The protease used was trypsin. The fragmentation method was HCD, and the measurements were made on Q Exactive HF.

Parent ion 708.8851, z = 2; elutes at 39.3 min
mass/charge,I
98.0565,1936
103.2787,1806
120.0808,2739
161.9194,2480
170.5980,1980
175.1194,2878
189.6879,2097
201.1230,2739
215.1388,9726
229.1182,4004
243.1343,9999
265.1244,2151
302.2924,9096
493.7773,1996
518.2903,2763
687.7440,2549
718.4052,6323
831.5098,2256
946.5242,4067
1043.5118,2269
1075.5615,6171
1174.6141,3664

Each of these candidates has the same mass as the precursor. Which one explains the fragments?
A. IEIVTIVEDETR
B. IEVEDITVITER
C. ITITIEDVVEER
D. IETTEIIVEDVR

B, IEVEDITVITER. Per candidate, the matched b and y ions number 3 for A, 8 for B, 2 for C and 3 for D.

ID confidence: 99%
Peak identities: 175.1194 y1+ | 518.2903 y4+ | 718.4052 y6+ | 831.5098 y7+ | 946.5242 y8+ | 1075.5615 y9+ | 1174.6141 y10+ | 243.1343 b2+ | 215.1388 a2+ | 201.1230 internal TV | 229.1182 internal EV